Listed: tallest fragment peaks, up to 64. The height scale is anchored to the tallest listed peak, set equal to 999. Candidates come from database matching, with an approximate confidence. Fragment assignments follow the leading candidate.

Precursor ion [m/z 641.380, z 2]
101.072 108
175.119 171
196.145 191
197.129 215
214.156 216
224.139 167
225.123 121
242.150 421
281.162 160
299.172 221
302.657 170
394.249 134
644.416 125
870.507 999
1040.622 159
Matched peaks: 175.119 = y_1, 644.416 = y_6, 870.507 = y_8, 1040.622 = y_10, 242.150 = b_2, 299.172 = b_3, 224.139 = b_2-H2O, 225.123 = b_2-NH3, 281.162 = b_3-H2O, 394.249 = b_4-H2O, 101.072 = a_1, 214.156 = a_2
Putative peptide: QLGLPETVVIGR, 90%
Modifications: none
Intensity explained: 84%
Bond coverage: 5 of 11
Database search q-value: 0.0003
From protein: Beta-ketoacyl-[acyl-carrier-protein] synthase III (fabH, A0A147EUZ4)
Position in protein: 272-283

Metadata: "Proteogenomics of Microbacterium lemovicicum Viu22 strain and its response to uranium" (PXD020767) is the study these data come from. The sample derives from Microbacterium sp. LEw-1055. Conditions of this sample: strain: Viu22. The protease used was trypsin. Source instrument: Q Exactive HF.